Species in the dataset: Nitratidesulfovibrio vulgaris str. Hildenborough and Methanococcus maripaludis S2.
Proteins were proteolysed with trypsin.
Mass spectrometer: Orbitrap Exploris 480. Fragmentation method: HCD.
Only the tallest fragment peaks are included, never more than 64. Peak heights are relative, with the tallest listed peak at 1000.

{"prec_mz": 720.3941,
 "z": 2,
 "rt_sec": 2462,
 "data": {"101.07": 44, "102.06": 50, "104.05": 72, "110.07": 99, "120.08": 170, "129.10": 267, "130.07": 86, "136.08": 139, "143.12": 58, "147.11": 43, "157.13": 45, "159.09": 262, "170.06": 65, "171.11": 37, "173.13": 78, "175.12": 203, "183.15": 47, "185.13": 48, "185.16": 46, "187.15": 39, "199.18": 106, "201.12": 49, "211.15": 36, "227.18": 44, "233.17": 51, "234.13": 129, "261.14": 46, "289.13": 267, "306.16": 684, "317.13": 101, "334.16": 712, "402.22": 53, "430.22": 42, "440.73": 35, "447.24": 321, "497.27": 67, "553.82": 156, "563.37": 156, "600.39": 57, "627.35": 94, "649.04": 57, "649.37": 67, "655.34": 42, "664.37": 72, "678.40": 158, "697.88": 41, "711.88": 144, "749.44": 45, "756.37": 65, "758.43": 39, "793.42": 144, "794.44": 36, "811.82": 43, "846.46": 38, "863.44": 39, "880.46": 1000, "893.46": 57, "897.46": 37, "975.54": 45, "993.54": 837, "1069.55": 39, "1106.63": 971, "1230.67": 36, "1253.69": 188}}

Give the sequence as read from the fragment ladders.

With m/z 720.3941 and charge 2+, the precursor has a neutral mass of 1438.774 Da.

We read the y series from the C-terminus, starting from water plus a proton (19.018):
y1 175.12: +156.10 = R
y ion 563.37: +388.25 = an unassigned stretch
y ion 678.40: +115.03 = D
y ion 793.42: +115.02 = D
y ion 880.46: +87.04 = S
y ion 993.54: +113.08 = L/I
y ion 1106.63: +113.09 = L/I
y ion 1253.69: +147.06 = F
Delta mass, final y ion to intact peptide (MH+): 186.09 = W

b ladder from the N-terminus, baseline proton = 1.007:
b2 334.16: +333.15 = a mass that would fit F + W
b3 447.24: +113.08 = L/I

These steps get as far as WFLLSDD[gap 388.25]R, leaving the gaps open. I and L are not distinguished.

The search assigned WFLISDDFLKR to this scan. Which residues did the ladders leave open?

Gap 388.25 -> FLK (388.247)
The whole peptide comes to 1438.761 Da, against 1438.774 measured.

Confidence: near certain
Annotation:
| m/z | ion |
|---|---|
| 120.08 | imm. F |
| 159.09 | imm. W |
| 173.13 | internal-IS-CO |
| 175.12 | y1 |
| 199.18 | internal-LI-CO |
| 201.12 | internal-IS |
| 227.18 | internal-LI |
| 306.16 | a2 |
| 334.16 | b2 |
| 440.73 | y7^2 |
| 447.24 | b3 |
| 497.27 | y8^2 |
| 553.82 | y9^2 |
| 563.37 | y4 |
| 627.35 | y10^2 |
| 678.40 | y5 |
| 711.88 | precursor-NH3^2 |
| 793.42 | y6 |
| 880.46 | y7 |
| 975.54 | y8-H2O |
| 993.54 | y8 |
| 1106.63 | y9 |
| 1253.69 | y10 |